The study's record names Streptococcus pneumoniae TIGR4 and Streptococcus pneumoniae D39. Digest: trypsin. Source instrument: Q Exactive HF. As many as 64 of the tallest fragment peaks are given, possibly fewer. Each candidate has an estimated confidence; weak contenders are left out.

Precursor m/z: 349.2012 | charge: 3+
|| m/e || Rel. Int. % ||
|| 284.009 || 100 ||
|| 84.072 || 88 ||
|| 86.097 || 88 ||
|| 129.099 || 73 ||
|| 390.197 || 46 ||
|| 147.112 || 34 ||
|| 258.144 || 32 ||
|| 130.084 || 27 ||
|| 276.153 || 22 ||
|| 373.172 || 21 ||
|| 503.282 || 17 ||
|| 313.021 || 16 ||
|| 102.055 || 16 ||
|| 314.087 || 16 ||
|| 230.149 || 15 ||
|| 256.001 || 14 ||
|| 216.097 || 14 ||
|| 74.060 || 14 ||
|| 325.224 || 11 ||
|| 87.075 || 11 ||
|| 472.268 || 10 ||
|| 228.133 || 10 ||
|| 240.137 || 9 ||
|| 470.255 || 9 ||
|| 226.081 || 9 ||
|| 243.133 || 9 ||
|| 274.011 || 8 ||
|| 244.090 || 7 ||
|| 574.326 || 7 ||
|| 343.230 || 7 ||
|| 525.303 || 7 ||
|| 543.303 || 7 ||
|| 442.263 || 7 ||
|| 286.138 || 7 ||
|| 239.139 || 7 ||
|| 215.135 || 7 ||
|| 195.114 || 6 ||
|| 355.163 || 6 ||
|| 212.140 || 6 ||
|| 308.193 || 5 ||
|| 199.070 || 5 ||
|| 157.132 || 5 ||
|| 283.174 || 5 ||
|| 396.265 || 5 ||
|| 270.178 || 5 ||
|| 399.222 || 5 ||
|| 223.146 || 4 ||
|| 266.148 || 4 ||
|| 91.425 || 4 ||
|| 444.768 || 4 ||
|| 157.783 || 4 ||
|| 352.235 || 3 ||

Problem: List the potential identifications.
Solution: TKLEALNEK
Estimated probability: 99%

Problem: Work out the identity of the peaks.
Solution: 74.06 [y1(2+)]; 86.10 [imm(L/I)]; 102.06 [imm(E)]; 130.08 [y1-NH3]; 147.11 [y1]; 212.14 [b2-H2O]; 216.10 [internal NE-CO]; 226.08 [internal NE-H2O]; 228.13 [internal LN]; 230.15 [b2]; 243.13 [internal LE]; 244.09 [internal NE]; 258.14 [y2-H2O]; 276.15 [y2]; 325.22 [b3-H2O]; 343.23 [b3]; 373.17 [y3-NH3]; 390.20 [y3]; 442.26 [internal KLEA]; 472.27 [b4]; 503.28 [y4]; 525.30 [b5-H2O]; 543.30 [b5]; 574.33 [y5]

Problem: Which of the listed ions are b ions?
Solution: b2, b3, b4 and b5.

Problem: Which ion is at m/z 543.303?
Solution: The peak at m/z 543.303 is the ion b5, which here means the first 5 residues (TKLEA), charge 1+.

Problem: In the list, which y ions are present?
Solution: y1, y2, y3, y4 and y5.